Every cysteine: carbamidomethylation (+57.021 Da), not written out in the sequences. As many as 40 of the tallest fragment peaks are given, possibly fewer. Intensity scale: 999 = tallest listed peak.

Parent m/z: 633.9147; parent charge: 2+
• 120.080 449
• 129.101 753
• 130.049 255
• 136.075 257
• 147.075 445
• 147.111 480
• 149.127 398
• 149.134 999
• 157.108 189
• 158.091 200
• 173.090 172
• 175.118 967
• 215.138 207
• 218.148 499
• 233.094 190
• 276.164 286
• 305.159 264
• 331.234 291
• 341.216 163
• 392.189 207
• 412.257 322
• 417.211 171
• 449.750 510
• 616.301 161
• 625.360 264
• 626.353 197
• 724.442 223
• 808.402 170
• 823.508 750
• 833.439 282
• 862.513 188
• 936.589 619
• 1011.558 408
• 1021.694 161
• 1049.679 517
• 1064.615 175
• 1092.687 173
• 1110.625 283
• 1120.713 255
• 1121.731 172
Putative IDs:
1) LIRNLNVILAK (confidence 99%)
Calculated monoisotopic mass: 1265.8183 Da
Mass error: -2.8 ppm
Matched intensity: 34%
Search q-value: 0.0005
Protein's organism: Homo sapiens
Order not fixed by the main ion series: L1-N6
Peak identities: 129.101 -> y1-H2O, 147.111 -> y1, 218.148 -> y2, 331.234 -> y3, 412.257 -> b7++, 724.442 -> b6, 823.508 -> b7, 936.589 -> b8, 1049.679 -> b9, 1120.713 -> b10

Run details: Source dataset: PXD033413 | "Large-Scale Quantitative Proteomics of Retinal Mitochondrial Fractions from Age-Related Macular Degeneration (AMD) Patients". This sample is of Homo sapiens origin. Protein cleavage by trypsin. Acquired on Orbitrap Fusion Lumos.